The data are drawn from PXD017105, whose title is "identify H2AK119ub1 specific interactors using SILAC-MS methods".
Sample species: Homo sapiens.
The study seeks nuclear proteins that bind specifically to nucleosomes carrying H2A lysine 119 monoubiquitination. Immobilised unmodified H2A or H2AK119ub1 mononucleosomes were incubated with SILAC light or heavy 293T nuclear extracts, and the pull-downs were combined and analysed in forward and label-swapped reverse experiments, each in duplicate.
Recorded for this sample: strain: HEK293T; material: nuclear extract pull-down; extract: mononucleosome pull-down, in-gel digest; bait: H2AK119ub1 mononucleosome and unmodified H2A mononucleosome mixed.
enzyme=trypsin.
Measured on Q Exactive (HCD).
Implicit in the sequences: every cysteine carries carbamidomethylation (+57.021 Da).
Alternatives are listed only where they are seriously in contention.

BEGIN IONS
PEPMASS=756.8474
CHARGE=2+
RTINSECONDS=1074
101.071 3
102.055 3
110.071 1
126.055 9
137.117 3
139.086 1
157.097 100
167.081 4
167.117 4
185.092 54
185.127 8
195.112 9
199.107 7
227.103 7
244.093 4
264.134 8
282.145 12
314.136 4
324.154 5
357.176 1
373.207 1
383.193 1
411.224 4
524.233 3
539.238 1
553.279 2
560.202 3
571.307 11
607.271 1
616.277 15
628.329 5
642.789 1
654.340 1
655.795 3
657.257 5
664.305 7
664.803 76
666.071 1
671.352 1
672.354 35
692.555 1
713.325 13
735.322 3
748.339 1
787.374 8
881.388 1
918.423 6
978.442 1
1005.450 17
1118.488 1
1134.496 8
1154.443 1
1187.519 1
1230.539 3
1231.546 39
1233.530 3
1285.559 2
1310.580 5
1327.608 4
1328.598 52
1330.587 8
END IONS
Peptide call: SPPPESMDTPTSTR[Label:13C(6)15N(4)] (0.99)
PTMs: a heavy SILAC label on R14 | Species: Homo sapiens | Residues whose order the peaks leave open: P10-T11, S12-T13
Peaks accounted for:
185.127  y1
373.207  y3
571.307  y5
672.354  y6
787.374  y7
918.423  y8
1005.450  y9
1134.496  y10
1231.546  y11
616.277  y11^2
1328.598  y12
664.803  y12^2
713.325  y13^2
185.092  b2
282.145  b3
167.117  y1-18
654.340  y6-18
607.271  y11-18^2
655.795  y12-18^2
167.081  b2-18
264.134  b3-18
157.097  a2
748.339  precursor-17^2
195.112  int(PP)
199.107  int(TP)
227.103  int(PE)
314.136  int(PES)
324.154  int(PPE)
560.202  int(PESMD)
657.257  int(PPESMD)
102.055  E immonium